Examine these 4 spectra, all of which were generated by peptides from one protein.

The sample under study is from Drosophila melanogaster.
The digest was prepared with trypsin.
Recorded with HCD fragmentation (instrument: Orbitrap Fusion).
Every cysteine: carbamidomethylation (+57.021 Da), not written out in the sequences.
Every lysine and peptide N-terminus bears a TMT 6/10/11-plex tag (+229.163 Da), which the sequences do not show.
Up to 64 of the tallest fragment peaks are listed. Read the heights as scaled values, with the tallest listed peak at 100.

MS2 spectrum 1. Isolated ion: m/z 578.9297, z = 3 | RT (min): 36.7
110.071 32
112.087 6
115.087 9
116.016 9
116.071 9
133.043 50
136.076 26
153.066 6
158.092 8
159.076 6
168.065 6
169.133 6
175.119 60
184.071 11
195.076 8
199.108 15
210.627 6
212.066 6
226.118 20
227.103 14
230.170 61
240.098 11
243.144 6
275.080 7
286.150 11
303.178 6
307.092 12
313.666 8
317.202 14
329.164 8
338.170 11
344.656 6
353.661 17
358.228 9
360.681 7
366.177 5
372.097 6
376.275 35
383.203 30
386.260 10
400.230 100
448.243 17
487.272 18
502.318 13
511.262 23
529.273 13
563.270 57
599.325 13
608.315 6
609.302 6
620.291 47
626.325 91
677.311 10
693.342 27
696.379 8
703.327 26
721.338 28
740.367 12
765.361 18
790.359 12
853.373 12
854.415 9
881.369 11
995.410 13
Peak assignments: [(175.119, "y1 +R"), (303.178, "y2 +Q"), (400.230, "y3 +P"), (529.273, "y4 +E"), (626.325, "y5 +P"), (313.666, "y5^2"), (740.367, "y6 +N"), (854.415, "y7 +N"), (317.202, "b1 +S"), (448.243, "b2 +M"), (563.270, "b3 +D"), (620.291, "b4 +G"), (721.338, "b5 +T"), (881.369, "b6 +C"), (995.410, "b7 +N"), (158.092, "y1-17"), (286.150, "y2-17"), (383.203, "y3-17"), (511.262, "y4-18"), (608.315, "y5-18"), (609.302, "y5-17"), (703.327, "b5-18"), (693.342, "a5"), (853.373, "a6"), (159.076, "internal GT"), (199.108, "internal PE-28"), (226.118, "internal PQ"), (227.103, "internal PE"), (275.080, "internal CN"), (112.087, "immonium R-17"), (133.043, "immonium C(cam)"), (230.170, "whole tag")]
Ranked matches:
1. SMDGTCNNPEPQR 99%

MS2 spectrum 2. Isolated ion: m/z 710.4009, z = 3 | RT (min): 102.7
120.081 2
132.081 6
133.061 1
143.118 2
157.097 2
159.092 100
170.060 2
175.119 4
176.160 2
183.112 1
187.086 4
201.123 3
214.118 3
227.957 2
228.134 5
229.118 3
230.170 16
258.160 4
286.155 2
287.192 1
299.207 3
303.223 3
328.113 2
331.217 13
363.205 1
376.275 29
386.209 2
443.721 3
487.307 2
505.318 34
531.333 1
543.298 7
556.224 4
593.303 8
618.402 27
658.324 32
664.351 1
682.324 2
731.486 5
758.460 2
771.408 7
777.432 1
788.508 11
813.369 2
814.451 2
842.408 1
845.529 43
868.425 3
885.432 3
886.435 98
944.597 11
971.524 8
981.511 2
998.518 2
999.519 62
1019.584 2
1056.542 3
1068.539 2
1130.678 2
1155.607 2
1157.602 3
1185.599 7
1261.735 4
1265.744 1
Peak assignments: [(376.275, "y1 +K"), (505.318, "y2 +E"), (618.402, "y3 +L"), (731.486, "y4 +L"), (788.508, "y5 +G"), (845.529, "y6 +G"), (944.597, "y7 +V"), (1130.678, "y8 +W"), (331.217, "b1 +T"), (543.298, "b3 +PD"), (658.324, "b4 +D"), (771.408, "b5 +I"), (886.435, "b6 +D"), (999.519, "b7 +L"), (1185.599, "b8 +W"), (487.307, "y2-18"), (868.425, "b6-18"), (981.511, "b7-18"), (303.223, "a1"), (971.524, "a7"), (1157.602, "a8"), (157.097, "internal VG"), (201.123, "internal DI-28"), (214.118, "internal VGG"), (228.134, "internal GGL"), (229.118, "internal DI"), (258.160, "internal WV-28"), (286.155, "internal WV"), (328.113, "internal PDD"), (556.224, "internal PDDID"), (159.092, "immonium W"), (230.170, "whole tag")]
Ranked matches:
1. TPDDIDLWVGGLLEK 99%

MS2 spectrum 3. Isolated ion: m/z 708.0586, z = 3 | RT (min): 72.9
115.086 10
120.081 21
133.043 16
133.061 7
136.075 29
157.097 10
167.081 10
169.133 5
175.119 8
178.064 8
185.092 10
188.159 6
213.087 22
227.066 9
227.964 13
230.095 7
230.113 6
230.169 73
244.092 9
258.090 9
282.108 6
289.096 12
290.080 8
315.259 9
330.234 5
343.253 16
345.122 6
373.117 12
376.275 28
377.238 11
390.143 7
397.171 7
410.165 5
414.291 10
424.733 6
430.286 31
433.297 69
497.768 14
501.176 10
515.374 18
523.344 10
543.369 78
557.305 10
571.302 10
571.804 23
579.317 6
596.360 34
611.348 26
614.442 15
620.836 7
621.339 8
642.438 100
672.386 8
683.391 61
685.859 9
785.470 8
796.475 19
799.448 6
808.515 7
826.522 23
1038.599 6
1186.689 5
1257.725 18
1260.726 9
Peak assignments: [(376.275, "y1 +K"), (433.297, "y2 +G"), (596.360, "y3 +Y"), (683.391, "y4 +S"), (796.475, "y5 +L"), (343.253, "b1 +L"), (430.286, "b2 +S"), (543.369, "b3 +L"), (642.438, "b4 +V"), (826.522, "b6 +PS"), (1038.599, "b8 +PD"), (808.515, "b6-18"), (315.259, "a1"), (515.374, "a3"), (614.442, "a4"), (157.097, "internal PS-28"), (167.081, "internal PS-18"), (185.092, "internal PS"), (213.087, "internal PD"), (289.096, "internal CQ"), (373.117, "internal PDC"), (397.171, "internal PSPD"), (501.176, "internal PDCQ"), (133.043, "immonium C(cam)"), (136.075, "immonium Y"), (230.169, "whole tag")]
Ranked matches:
1. LSLVPSPDCQLSYGK 99%

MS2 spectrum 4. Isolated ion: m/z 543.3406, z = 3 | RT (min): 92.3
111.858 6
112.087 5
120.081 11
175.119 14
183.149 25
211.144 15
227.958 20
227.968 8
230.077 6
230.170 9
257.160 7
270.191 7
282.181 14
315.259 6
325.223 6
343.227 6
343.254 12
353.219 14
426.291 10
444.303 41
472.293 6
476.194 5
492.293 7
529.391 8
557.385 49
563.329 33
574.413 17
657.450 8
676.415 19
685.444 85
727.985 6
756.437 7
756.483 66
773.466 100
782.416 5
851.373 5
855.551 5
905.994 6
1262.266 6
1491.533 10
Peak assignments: [(175.119, "y1 +R"), (492.293, "y4 +AFV"), (563.329, "y5 +A"), (676.415, "y6 +L"), (773.466, "y7 +P"), (472.293, "y9^2 +AV"), (343.254, "b1 +L"), (444.303, "b2 +T"), (557.385, "b3 +L"), (685.444, "b4 +Q"), (756.483, "b5 +A"), (855.551, "b6 +V"), (257.160, "y2-17"), (756.437, "y7-17"), (426.291, "b2-18"), (315.259, "a1"), (529.391, "a3"), (657.450, "a4"), (183.149, "internal PL-28"), (211.144, "internal PL"), (282.181, "internal PLA"), (353.219, "internal PLAA"), (112.087, "immonium R-17"), (120.081, "immonium F"), (230.170, "whole tag")]
Ranked matches:
1. LTLQAVPLAAFVR 99%

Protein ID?
Chorion peroxidase (Pxt, Q9VEG6).

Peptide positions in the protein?
SMDGTCNNPEPQR (239-251), LSLVPSPDCQLSYGK (381-395), TPDDIDLWVGGLLEK (692-706), LTLQAVPLAAFVR (771-783).

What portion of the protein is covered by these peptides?
A total of 56 of 809 residues (7%).